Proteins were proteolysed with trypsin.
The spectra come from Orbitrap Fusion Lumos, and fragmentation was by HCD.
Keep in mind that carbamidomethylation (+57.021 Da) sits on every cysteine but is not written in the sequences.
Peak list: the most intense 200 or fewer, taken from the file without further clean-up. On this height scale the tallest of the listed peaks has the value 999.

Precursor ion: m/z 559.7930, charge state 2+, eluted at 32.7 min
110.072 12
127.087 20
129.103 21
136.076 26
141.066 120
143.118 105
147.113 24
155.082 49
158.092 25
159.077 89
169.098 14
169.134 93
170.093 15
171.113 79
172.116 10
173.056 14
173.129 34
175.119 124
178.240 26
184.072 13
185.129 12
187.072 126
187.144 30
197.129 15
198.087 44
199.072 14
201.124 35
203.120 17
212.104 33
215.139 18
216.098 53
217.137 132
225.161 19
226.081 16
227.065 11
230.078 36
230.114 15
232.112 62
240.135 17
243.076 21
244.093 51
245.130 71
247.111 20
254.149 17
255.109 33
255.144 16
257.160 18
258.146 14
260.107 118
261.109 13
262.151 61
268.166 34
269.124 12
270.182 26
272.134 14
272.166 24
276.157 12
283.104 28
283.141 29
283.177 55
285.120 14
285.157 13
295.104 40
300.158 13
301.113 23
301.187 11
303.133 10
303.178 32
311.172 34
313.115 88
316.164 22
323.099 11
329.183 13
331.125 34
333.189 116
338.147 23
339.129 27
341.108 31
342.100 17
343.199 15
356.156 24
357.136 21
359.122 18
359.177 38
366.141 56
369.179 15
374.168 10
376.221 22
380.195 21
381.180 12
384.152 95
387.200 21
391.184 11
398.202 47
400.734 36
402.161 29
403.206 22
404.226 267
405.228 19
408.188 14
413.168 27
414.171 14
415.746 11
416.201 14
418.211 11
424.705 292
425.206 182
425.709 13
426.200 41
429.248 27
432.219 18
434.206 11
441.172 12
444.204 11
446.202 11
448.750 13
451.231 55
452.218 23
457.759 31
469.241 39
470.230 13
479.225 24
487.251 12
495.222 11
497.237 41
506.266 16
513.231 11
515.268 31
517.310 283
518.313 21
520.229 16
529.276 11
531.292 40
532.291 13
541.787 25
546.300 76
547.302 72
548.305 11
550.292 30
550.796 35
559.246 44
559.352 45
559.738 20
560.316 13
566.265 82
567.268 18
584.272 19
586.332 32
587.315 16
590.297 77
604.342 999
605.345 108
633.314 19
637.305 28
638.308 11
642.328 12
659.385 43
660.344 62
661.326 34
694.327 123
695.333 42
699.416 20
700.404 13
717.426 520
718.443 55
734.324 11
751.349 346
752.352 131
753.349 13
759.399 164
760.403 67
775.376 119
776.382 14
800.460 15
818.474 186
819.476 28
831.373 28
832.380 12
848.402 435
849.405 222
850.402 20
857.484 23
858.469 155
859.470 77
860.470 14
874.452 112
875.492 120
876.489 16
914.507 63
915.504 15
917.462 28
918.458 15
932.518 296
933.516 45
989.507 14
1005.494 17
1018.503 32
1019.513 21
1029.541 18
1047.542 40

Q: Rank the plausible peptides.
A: {"ADGGTLSLAASR": "confident, 99%"}

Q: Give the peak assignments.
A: 158.09 y1-NH3+ | 159.08 a2+ | 173.06 internal DG | 173.13 internal LS-CO | 175.12 y1+ | 185.13 internal LA | 187.07 b2+ | 187.14 internal TL-CO | 197.13 internal TL-H2O | 201.12 internal LS | 212.10 internal AAS-H2O | 215.14 internal TL | 216.10 a3+ | 226.08 b3-H2O+ | 230.08 internal DGG | 230.11 internal AAS | 244.09 b3+ | 262.15 y2+ | 283.10 b4-H2O+ | 301.11 b4+ | 316.16 y3-NH3+ | 329.18 internal GGTL | 331.13 internal DGGT | 333.19 y3+ | 343.20 internal SLAA | 374.17 a5+ | 384.15 b5-H2O+ | 387.20 y4-NH3+ | 400.73 y8-H2O++ | 402.16 b5+ | 404.23 y4+ | 405.23 y4+ 13C | 429.25 y9-H2O++ | 457.76 y10-H2O++ | 497.24 b6-H2O+ | 515.27 y11-H2O++ | 517.31 y5+ | 518.31 y5+ 13C | 584.27 b7-H2O+ | 586.33 y6-H2O+ | 587.32 y6-NH3+ | 604.34 y6+ | 605.35 y6+ 13C | 699.42 y7-H2O+ | 700.40 y7-NH3+ | 717.43 y7+ | 800.46 y8-H2O+ | 818.47 y8+ | 819.48 y8+ 13C | 857.48 y9-H2O+ | 858.47 y9-NH3+ | 859.47 y9-NH3+ 13C | 860.47 y9-NH3+ 13C2 | 875.49 y9+ | 876.49 y9+ 13C | 914.51 y10-H2O+ | 915.50 y10-H2O+ 13C | 932.52 y10+ | 933.52 y10+ 13C | 1029.54 y11-H2O+ | 1047.54 y11+
Probable co-eluting peptide: VCVVEVEGAR (2+, m/z 559.29): 260.11 b2+ | 303.18 y3+ | 359.18 b3+ | 432.22 y4+ | 531.29 y5+ | 759.40 y7+ | 1018.50 y9+